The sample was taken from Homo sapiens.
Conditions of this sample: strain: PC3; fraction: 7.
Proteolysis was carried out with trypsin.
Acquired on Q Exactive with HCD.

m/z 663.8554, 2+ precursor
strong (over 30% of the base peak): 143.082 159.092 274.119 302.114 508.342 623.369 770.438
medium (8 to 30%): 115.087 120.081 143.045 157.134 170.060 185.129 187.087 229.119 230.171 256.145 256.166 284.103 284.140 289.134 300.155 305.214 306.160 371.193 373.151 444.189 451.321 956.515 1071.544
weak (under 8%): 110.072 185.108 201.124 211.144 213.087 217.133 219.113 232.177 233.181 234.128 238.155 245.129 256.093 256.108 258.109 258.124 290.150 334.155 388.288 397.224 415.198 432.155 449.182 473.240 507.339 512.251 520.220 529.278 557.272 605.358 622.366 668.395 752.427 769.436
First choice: AAIDWFDGK[TMTpro], confident, 99%
Theoretical neutral mass: 1325.6940 Da
Mass error: +1.7 ppm
Explained intensity: 75%
Bond coverage: 7 of 8
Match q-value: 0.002
Precursor neutral mass: 1325.696 Da
Peaks accounted for: 508.342: y2, 623.369: y3, 159.092: immonium W, 770.438: y4, 143.082: b2, 302.114: int(DW), 274.119: int(DW-CO), 115.087: a2, 229.119: int(ID), 371.193: b4, 451.321: y1, 120.081: immonium F, 256.166: b3, 300.155: int(AID), 305.214: cleaved tag, 306.160: int(WF-CO), 956.515: y5, 1071.544: y6, 185.129: int(AI), 157.134: int(AI-CO), 449.182: int(DWF), 605.358: y3-H2O, 415.198: int(IDW), 557.272: b5, 201.124: int(ID-CO), 752.427: y4-H2O, 334.155: int(WF), 238.155: b3-H2O, 529.278: a5